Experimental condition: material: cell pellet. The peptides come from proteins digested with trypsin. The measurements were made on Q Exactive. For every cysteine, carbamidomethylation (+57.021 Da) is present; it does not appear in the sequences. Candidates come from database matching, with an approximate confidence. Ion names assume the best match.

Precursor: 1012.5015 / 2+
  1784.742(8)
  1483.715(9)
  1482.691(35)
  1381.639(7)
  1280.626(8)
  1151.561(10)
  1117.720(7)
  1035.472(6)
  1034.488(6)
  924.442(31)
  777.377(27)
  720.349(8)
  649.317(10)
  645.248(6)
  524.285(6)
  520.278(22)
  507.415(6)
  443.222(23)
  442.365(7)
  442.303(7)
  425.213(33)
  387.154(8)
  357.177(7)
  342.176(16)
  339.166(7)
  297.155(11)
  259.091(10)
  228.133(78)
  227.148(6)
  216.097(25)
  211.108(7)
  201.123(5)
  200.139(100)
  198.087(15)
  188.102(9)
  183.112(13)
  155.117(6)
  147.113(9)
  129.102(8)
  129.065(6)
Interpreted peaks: 147.113 is y1, 520.278 is y4, 649.317 is y5, 720.349 is y6, 777.377 is y7, 924.442 is y8, 1151.561 is y10, 1280.626 is y11, 1381.639 is y12, 1482.691 is y13, 228.133 is b2, 342.176 is b3, 443.222 is b4, 129.102 is y1-18, 1034.488 is y9-18, 1035.472 is y9-17, 211.108 is b2-17, 425.213 is b4-18, 524.285 is b5-18, 200.139 is a2, 129.065 is internal GA, 183.112 is internal TV-18, 188.102 is internal NT-28, 198.087 is internal NT-18, 201.123 is internal TV, 216.097 is internal NT, 259.091 is internal EE, 339.166 is internal EVQ-18, 357.177 is internal EVQ
Ranking:
1. NINTVTTEVQFGAEEMLK [0.99]
Mods: none; Calculated mass: 2022.9932 Da; Error: -2.4 ppm; Bonds covered: 13 of 17; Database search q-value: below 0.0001; Protein match: Methyl-accepting chemotaxis protein (HMPREF9195_02195, A0AA87NPN1); Residues: 623-640; Neutral mass: 2022.988 Da; Order not fixed by the main ion series: N1-I2, V9-Q10, E15-L17